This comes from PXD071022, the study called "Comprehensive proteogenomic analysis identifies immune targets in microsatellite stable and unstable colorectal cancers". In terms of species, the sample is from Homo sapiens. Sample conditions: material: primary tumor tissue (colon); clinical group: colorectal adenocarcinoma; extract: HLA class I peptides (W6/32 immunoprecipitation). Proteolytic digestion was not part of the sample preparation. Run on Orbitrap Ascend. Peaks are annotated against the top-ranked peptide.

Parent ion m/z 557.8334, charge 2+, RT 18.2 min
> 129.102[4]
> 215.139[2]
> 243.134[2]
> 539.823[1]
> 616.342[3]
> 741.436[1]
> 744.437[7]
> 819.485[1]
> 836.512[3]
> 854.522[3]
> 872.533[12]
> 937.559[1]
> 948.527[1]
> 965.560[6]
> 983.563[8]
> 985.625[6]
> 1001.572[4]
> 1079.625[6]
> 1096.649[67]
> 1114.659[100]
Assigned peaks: 616.342 -> y5, 744.437 -> y6 +K, 872.533 -> y7 +K, 985.625 -> y8 +L, 243.134 -> b2 +EL, 854.522 -> b7, 983.563 -> b8 +E, 836.512 -> b7-18, 965.560 -> b8-18, 215.139 -> a2, 1114.659 -> parent
First choice: ELKKRAQEL [0.99]
Elemental formula: C48H87N15O15 | Monoisotopic mass: 1113.6506 Da | Error: +1.5 ppm | Explained intensity: 64% | Cleavages seen: 6 of 8 | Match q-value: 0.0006 | Species: Homo sapiens | Precursor neutral mass: 1113.652 Da | Residues whose order the peaks leave open: R5-Q7